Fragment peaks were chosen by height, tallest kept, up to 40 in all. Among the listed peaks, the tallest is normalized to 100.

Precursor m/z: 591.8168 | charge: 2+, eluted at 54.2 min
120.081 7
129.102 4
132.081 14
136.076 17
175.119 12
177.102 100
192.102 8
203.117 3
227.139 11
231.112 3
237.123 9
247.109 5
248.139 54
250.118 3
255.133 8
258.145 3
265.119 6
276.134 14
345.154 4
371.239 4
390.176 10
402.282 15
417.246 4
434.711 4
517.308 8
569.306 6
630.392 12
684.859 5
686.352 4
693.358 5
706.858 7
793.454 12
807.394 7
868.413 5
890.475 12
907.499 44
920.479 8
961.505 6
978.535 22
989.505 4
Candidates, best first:
- [+57.0215]-FANYIDKVR (0.80)
Observed mass: 1181.619 Da
Peak labels: 120.081 F immonium; 136.076 Y immonium; 175.119 y1; 177.102 a1; 248.139 a2; 276.134 b2; 390.176 b3; 402.282 y3; 517.308 y4; 630.392 y5; 793.454 y6; 890.475 y7-NH3; 907.499 y7; 961.505 y8-NH3; 978.535 y8

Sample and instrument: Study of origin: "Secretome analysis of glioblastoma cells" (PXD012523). The material is from Homo sapiens. Conditions of this sample: strain: LN308 glioblastoma cell line; material: conditioned medium (secretome); medium: serum-free DMEM; extract: ethanol-precipitated proteins, tryptic digest. The protein sample was treated with trypsin for digestion. Tandem mass spectra were obtained on Q Exactive by means of HCD fragmentation.